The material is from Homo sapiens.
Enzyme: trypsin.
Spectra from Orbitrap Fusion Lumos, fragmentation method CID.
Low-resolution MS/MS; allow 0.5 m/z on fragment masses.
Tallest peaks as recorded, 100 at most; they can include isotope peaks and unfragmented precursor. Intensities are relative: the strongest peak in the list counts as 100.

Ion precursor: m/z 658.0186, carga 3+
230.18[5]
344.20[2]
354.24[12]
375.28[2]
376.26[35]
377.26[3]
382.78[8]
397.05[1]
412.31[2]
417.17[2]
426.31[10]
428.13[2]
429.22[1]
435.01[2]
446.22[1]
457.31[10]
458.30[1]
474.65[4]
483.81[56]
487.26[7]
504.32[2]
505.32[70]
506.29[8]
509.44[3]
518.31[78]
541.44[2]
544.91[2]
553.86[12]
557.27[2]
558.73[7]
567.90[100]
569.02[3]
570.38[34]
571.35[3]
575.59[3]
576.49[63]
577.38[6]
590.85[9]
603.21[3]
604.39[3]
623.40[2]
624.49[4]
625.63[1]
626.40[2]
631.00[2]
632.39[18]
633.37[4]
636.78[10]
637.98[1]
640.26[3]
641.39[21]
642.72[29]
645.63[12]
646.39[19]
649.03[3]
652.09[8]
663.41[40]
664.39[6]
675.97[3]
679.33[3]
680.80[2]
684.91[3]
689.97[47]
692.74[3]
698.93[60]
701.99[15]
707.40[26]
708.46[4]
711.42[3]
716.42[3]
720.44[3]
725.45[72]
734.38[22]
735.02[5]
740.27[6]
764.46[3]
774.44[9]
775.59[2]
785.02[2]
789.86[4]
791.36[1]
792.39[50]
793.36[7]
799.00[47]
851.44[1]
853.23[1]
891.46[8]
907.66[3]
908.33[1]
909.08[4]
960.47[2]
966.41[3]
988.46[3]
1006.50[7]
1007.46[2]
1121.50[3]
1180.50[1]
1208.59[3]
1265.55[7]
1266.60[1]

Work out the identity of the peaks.
- b1, 344.20
- b4++, 354.24
- y1, 376.26
- y1 M+1, 377.26
- b5++, 382.78
- b6++, 426.31
- b2, 457.31
- b2 M+1, 458.30
- b7++, 483.81
- y2-H2O, 487.26
- y2, 505.32
- y2 M+1, 506.29
- b8++, 541.44
- b3, 570.38
- b3 M+1, 571.35
- y3, 576.49
- y3 M+1, 577.38
- b9++, 590.85
- y4-NH3 or b10-H2O++, 646.39
- y4, 663.41
- y4 M+1, 664.39
- b11-H2O++, 689.97
- b11++, 698.93
- y11++, 701.99
- b4, 707.40
- b4 M+1, 708.46
- b12-H2O++, 725.45
- b12++, 734.38
- b5, 764.46
- y5-H2O, 774.44
- y5-H2O M+1, 775.59
- y5, 792.39
- y5 M+1, 793.36
- b13++, 799.00
- y6, 891.46
- y7, 1006.50
- y7 M+1, 1007.46
- y8, 1121.50
- y9, 1208.59
- y10, 1265.55
- y10 M+1, 1266.60

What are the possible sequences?
[+229.1629]-NIIHGSDS[+27.9949]VESAEK[+229.1629]
Confidence in the match: 90%
Other possibilities: none in contention